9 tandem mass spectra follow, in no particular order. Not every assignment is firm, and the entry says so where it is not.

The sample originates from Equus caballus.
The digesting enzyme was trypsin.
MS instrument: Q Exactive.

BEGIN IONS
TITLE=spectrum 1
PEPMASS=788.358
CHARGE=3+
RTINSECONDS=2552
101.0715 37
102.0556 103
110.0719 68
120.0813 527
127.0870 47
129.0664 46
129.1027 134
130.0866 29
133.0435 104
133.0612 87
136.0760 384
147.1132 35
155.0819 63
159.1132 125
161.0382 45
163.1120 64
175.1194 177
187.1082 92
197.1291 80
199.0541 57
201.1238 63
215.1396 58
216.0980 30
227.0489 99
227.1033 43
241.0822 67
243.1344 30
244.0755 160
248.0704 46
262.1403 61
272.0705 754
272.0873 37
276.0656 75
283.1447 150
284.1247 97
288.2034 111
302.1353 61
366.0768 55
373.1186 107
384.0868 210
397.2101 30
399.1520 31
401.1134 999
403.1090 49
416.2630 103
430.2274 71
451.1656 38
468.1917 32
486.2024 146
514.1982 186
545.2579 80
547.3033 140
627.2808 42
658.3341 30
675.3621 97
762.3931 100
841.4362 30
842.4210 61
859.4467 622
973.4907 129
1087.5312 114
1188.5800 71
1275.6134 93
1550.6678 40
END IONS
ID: C[+57.0215]Q[-17.0265]EILSVDC[+57.0215]STNNPSQMQLR [more likely than not, 75%] or none of these [less likely, 25%]
Interpreted peaks:
175.1194: y1 +R
288.2034: y2 +L
416.2630: y3 +Q
547.3033: y4 +M
675.3621: y5 +Q
762.3931: y6 +S
859.4467: y7 +P
430.2274: y7^2+
973.4907: y8 +N
1087.5312: y9 +N
1188.5800: y10 +T
1275.6134: y11 +S
1550.6678: y13 +DC[+57.0215]
272.0705: b2 +C[+57.0215]Q[-17.0265]
401.1134: b3 +E
514.1982: b4 +I
627.2808: b5 +L
658.3341: y5-NH3
841.4362: y7-H2O
842.4210: y7-NH3
384.0868: b3-NH3
133.0435: a1
244.0755: a2
373.1186: a3
486.2024: a4
159.1132: internal SV-CO
187.1082: internal SV
201.1238: internal LS
215.1396: internal EI-CO
216.0980: internal TN
241.0822: internal Q[-17.0265]E
243.1344: internal EI
248.0704: internal C[+57.0215]S
276.0656: internal DC[+57.0215]
284.1247: internal SVD-H2O
302.1353: internal SVD
101.0715: imm Q
102.0556: imm E

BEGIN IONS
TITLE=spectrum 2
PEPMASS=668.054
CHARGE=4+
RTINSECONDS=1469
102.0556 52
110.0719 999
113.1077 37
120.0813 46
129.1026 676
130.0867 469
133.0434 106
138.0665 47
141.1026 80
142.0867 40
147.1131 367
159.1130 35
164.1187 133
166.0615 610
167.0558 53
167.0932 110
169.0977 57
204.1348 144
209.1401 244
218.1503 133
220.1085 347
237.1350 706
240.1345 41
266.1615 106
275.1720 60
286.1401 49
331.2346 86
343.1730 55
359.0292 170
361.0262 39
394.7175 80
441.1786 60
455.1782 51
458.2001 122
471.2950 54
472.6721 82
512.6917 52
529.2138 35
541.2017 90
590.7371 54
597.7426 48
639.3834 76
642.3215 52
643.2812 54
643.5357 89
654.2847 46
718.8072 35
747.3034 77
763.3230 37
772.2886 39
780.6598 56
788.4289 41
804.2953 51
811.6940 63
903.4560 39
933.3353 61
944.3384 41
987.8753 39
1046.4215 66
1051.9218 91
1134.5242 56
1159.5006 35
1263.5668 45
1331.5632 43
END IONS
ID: VHKEC[+57.0215]C[+57.0215]H[+57.0215]GDLLEC[+57.0215]ADDRADLAK [less likely, 20%] or VHK[+57.0215]EC[+57.0215]C[+57.0215]HGDLLEC[+57.0215]ADDRADLAK [less likely, 10%] or VHKE[+57.0215]C[+57.0215]C[+57.0215]HGDLLEC[+57.0215]ADDRADLAK [less likely, 5%] or none of these [more likely than not, 65%]
Interpreted peaks (best match):
147.1131: y1 +K
218.1503: y2 +A
331.2346: y3 +L
788.4289: y7
394.7175: y7^2+
903.4560: y8 +D
1134.5242: y10 +C[+57.0215]A
1263.5668: y11 +E
811.6940: y20^3+
237.1350: b2 +VH
590.7371: b9^2+
129.1026: y1-H2O
130.0867: y1-NH3
209.1401: a2
266.1615: internal HK
286.1401: internal GDL
343.1730: internal DRA
458.2001: internal ADDR
102.0556: imm E
110.0719: imm H
133.0434: imm C(cam)

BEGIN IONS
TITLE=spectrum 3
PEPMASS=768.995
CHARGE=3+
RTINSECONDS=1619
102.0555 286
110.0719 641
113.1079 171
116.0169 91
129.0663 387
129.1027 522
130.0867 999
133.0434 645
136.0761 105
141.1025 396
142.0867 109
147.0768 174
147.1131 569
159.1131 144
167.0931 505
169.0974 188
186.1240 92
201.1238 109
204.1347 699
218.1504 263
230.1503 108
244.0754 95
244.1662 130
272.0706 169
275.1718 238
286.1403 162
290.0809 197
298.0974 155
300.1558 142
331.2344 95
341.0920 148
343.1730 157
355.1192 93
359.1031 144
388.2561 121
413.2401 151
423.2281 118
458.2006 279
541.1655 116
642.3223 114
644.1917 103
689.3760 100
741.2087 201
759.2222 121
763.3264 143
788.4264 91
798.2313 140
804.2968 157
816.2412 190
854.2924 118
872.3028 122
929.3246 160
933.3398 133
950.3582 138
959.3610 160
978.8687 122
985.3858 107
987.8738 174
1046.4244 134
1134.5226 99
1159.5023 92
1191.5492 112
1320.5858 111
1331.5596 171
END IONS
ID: EC[+57.0215]C[+57.0215]HGDLLE[+57.0215]C[+57.0215]ADDRADLAK [about even, 45%] or EC[+57.0215]C[+57.0215]HGDLLEC[+57.0215]AD[+57.0215]DRADLAK [less likely, 15%] or EC[+57.0215]C[+57.0215]HGDLLEC[+57.0215]ADD[+57.0215]RADLAK [less likely, 5%] or EC[+57.0215]C[+57.0215]HGDLLEC[+57.0215]ADDRAD[+57.0215]LAK [less likely, 5%] or none of these [less likely, 30%]
Interpreted peaks (best match):
147.1131: y1 +K
218.1504: y2 +A
331.2344: y3 +L
788.4264: y7
1134.5226: y10 +C[+57.0215]AD
1320.5858: y11 +E[+57.0215]
290.0809: b2 +EC[+57.0215]
644.1917: b5 +C[+57.0215]HG
759.2222: b6 +D
872.3028: b7 +L
985.3858: b8 +L
987.8738: b16^2+
129.1027: y1-H2O
130.0867: y1-NH3
201.1238: y2-NH3
272.0706: b2-H2O
741.2087: b6-H2O
854.2924: b7-H2O
978.8687: b16-H2O^2+
102.0555: a1
286.1403: internal GDL
300.1558: internal ADL
343.1730: internal DRA
355.1192: internal C[+57.0215]HG
413.2401: internal LLE[+57.0215]
458.2006: internal ADDR
110.0719: imm H
133.0434: imm C(cam)

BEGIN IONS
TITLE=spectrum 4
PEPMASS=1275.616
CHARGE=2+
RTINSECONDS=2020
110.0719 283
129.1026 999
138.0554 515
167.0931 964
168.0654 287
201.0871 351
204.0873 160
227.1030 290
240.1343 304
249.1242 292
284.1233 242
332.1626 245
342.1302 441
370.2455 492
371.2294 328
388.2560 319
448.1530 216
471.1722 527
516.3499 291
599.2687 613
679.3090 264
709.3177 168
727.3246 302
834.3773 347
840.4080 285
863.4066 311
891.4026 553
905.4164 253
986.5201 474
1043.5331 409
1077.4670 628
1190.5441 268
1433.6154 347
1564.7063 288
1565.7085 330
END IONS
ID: AETFTFHAD[+57.0215]IC[+57.0215]TLPEDEKQIK [less likely, 35%] or AETFTFH[+57.0215]ADIC[+57.0215]TLPEDEKQIK [less likely, 5%] or none of these [about even, 60%]
Interpreted peaks (best match):
388.2560: y3 +QIK
516.3499: y4 +K
986.5201: y8
201.0871: b2 +AE
834.3773: b7
905.4164: b8 +A
1077.4670: b9 +D[+57.0215]
1190.5441: b10 +I
1564.7063: b13 +C[+57.0215]TL
129.1026: y1-H2O
370.2455: y3-H2O
371.2294: y3-NH3
284.1233: b3-H2O
679.3090: b6-H2O
1433.6154: b12-H2O
342.1302: internal PED
471.1722: internal PEDE
599.2687: internal PEDEK
727.3246: internal PEDEKQ
110.0719: imm H
1565.7085: b13 iso1

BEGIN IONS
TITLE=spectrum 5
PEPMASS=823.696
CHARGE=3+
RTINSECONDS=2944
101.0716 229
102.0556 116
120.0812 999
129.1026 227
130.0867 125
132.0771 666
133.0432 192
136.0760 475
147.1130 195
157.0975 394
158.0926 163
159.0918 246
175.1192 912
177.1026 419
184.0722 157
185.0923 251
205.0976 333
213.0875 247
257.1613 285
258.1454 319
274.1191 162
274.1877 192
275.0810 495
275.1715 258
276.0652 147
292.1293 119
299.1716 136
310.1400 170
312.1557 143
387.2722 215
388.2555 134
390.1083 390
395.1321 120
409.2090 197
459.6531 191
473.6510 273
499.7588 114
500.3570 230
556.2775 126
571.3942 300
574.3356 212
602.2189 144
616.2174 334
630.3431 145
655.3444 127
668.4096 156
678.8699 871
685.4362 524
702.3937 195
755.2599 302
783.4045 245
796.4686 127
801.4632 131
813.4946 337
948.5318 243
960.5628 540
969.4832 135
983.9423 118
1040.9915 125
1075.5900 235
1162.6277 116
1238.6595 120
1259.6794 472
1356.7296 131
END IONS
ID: NC[+57.0215]DLFEEVGEYDFQNALIVR with a calcium ion in place of two protons (+37.947 Da); the site is not settled [highly likely, 90%]
From protein: Albumin (ALB, P35747) | Protein's organism: Equus caballus
Interpreted peaks:
175.1192: y1 +R
274.1877: y2 +V
387.2722: y3 +I
500.3570: y4 +L
571.3942: y5 +A
685.4362: y6 +N
813.4946: y7 +Q
960.5628: y8 +F
1075.5900: y9 +D
1238.6595: y10 +Y
983.9423: y16^2+
275.0810: b2 +NC[+57.0215]
390.1083: b3 +D
158.0926: y1-NH3
257.1613: y2-NH3
668.4096: y6-NH3
796.4686: y7-NH3
299.1716: internal NAL
101.0716: imm Q
102.0556: imm E
120.0812: imm F
133.0432: imm C(cam)
136.0760: imm Y

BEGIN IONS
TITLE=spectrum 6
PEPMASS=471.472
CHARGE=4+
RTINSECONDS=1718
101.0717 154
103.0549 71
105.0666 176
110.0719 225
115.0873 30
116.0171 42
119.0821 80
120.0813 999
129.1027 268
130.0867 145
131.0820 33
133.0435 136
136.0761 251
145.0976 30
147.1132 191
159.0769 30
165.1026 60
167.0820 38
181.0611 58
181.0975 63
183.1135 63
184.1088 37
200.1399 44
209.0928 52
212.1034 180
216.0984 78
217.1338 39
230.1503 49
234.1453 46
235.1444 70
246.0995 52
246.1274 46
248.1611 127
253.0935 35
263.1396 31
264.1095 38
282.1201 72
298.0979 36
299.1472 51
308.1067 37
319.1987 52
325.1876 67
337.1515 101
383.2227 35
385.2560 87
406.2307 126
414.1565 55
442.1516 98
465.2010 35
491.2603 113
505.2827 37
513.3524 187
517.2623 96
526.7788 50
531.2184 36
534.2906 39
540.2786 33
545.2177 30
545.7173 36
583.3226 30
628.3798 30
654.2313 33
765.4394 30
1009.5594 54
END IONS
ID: GSHC[+57.0215]PDKFC[+57.0215]LFQSATK [almost certain, 99%]
PTMs: carbamidomethylation on C4 and carbamidomethylation on C9 | Molecular formula: C81H123N23O25S2 | Calculated monoisotopic mass: 1881.8502 Da
Interpreted peaks:
147.1132: y1 +K
248.1611: y2 +T
319.1987: y3 +A
406.2307: y4 +S
534.2906: y5 +Q
282.1201: b3 +GSH
442.1516: b4 +C[+57.0215]
654.2313: b6 +PD
465.2010: b8^2+ +KF
545.2177: b9^2+ +C[+57.0215]
129.1027: y1-H2O
130.0867: y1-NH3
230.1503: y2-H2O
517.2623: y5-NH3
264.1095: b3-H2O
414.1565: a4
131.0820: internal SA-CO
159.0769: internal SA
216.0984: internal QS
298.0979: internal HC[+57.0215]
308.1067: internal FC[+57.0215]
101.0717: imm Q
110.0719: imm H
120.0813: imm F
133.0435: imm C(cam)
545.7173: b9^2+ iso1

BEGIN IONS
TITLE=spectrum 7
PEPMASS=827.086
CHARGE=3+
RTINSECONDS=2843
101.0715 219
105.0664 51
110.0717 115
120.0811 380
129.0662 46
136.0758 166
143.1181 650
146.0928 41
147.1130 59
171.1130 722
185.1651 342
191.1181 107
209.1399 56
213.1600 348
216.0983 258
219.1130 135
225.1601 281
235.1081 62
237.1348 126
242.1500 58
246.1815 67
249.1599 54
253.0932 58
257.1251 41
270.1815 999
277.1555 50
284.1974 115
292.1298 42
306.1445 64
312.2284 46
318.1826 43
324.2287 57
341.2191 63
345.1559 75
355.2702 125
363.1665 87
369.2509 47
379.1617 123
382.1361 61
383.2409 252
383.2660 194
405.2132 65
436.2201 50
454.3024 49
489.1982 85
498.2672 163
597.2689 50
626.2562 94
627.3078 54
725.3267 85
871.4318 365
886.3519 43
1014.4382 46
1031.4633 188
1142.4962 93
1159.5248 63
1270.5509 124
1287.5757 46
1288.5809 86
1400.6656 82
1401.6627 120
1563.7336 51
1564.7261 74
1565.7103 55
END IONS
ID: GLVLVAFSQ[+0.9840]YLQQC[+57.0215]PFEDHVK [more likely than not, 70%] or GLVLVAFSQYLQQC[+57.0215]PFEDHVK with an M+1 precursor [less likely, 10%] or GLVLVAFSQYLQ[+0.9840]QC[+57.0215]PFEDHVK [less likely, 5%]
From protein: Albumin (ALB, P35747) | Protein's organism: Equus caballus
Interpreted peaks (best match):
147.1130: y1 +K
246.1815: y2 +V
383.2409: y3 +H
498.2672: y4 +D
627.3078: y5 +E
871.4318: y7 +PF
436.2201: y7^2+
1031.4633: y8 +C[+57.0215]
1159.5248: y9 +Q
1287.5757: y10 +Q
1400.6656: y11 +L
1563.7336: y12 +Y
171.1130: b2 +GL
270.1815: b3 +V
383.2660: b4 +L
1014.4382: y8-NH3
1142.4962: y9-NH3
1270.5509: y10-NH3
143.1181: a2
355.2702: a4
185.1651: internal LV-CO
191.1181: internal AF-CO
209.1399: internal HV-CO
213.1600: internal LV
219.1130: internal AF
235.1081: internal FS
237.1348: internal HV
242.1500: internal LQ
249.1599: internal YL-CO
253.0932: internal DH
257.1251: internal QQ
277.1555: internal YL
284.1974: internal LVA
306.1445: internal AFS
312.2284: internal VLV
318.1826: internal VAF
382.1361: internal EDH
405.2132: internal YLQ
489.1982: internal PFED
626.2562: internal PFEDH
725.3267: internal PFEDHV
101.0715: imm Q
110.0717: imm H
120.0811: imm F
136.0758: imm Y
1401.6627: y11 iso1
1564.7261: y12 iso1

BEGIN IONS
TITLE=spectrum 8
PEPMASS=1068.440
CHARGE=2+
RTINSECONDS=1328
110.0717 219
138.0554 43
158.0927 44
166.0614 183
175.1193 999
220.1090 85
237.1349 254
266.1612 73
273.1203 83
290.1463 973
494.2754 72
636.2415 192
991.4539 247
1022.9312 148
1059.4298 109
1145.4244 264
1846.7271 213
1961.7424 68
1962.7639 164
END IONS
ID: VHKEC[+57.0215]C[+57.0215]HGDLLEC[+57.0215]ADDR + a sodium ion in place of a proton (+21.982 Da) (site open) [about even, 40%] or none of these [about even, 60%]
Interpreted peaks:
175.1193: y1 +R
290.1463: y2 +D
636.2415: y5 +C[+57.0215]AD
991.4539: y8 +LLE
237.1349: b2 +VH
494.2754: b4 +KE
1145.4244: b9
1846.7271: b15
1961.7424: b16 +D
158.0927: y1-NH3
273.1203: y2-NH3
1059.4298: prec-H2O^2+
266.1612: internal HK
110.0717: imm H

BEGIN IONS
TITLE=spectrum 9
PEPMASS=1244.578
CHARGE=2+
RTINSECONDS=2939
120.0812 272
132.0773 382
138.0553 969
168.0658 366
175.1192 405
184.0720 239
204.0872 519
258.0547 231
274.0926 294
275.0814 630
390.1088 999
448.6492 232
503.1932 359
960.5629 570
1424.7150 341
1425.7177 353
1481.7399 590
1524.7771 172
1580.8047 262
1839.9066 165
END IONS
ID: NC[+57.0215]DLFEEVGE[+57.0215]YDFQNALIVR [less likely, 25%] or NC[+57.0215]DLFEEVGEYD[+57.0215]FQNALIVR [less likely, 15%] or none of these [about even, 60%]
Interpreted peaks (best match):
175.1192: y1 +R
960.5629: y8
1424.7150: y11 +E[+57.0215]YD
1481.7399: y12 +G
1580.8047: y13 +V
275.0814: b2 +NC[+57.0215]
390.1088: b3 +D
503.1932: b4 +L
258.0547: b2-NH3
120.0812: imm F
1425.7177: y11 iso1